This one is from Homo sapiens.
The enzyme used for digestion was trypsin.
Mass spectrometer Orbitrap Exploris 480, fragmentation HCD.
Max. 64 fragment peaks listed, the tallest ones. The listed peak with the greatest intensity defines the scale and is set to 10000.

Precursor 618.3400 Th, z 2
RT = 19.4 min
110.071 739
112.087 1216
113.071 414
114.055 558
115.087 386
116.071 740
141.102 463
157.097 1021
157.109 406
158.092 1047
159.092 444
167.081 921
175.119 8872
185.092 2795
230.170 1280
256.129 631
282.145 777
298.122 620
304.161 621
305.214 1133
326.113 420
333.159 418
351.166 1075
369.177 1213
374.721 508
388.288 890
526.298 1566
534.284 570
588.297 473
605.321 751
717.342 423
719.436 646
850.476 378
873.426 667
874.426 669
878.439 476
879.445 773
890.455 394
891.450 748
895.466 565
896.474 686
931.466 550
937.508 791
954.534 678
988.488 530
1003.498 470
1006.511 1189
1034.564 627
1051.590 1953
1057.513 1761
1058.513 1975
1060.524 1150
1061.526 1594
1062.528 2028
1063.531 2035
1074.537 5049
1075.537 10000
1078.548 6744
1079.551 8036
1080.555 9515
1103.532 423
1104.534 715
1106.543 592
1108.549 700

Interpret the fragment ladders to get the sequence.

The precursor, m/z 618.3400 with charge state 2+, has neutral mass 1234.665 Da.

The y-ion series, read from the C-terminus, with a start of 19.018 (water plus a proton):
y1 175.119: +156.101 = R
y2 304.161: +129.042 = E
y? 954.534: +650.373 = a gap of unknown composition
y? 1051.590: +97.056 = P
Delta (MH+ - last y): 184.08 = maybe P + S; order not shown

For the b series, read from the N-terminus and start from a proton (1.007):
b1 114.055: +113.048 = A with the terminal +42.01
b2 185.092: +71.037 = A
b3 282.145: +97.053 = P
b4 369.177: +87.032 = S

b 369.177 plus y 304.161 differs from the neutral mass plus two protons by 563.34 = maybe K(+304.21) + M; order not shown

So far the sequence reads (+42.01)-AAPS(563.34 Da)ER, with masses in place of the unread parts.

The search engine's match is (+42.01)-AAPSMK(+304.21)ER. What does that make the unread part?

MK(+304.21) weighs 563.343, for the gap of 563.34.
The peptide's calculated mass is 1234.666 Da.

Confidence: confident, 99%
Fragment matches: y1 (175.12), b2 (185.09), y6 (1051.59), y6++ (526.30), immonium R-NH3 (112.09), b4 (369.18), intact tag (305.21), b4-H2O (351.17), y1-NH3 (158.09), a2 (157.10), b2-H2O (167.08), y5-NH3 (937.51), b3 (282.15), y5 (954.53), y3-NH3 (719.44), internal-APS (256.13), y6-NH3 (1034.56), y2 (304.16), b1 (114.06), y1-H2O (157.11), y4-NH3 (850.48)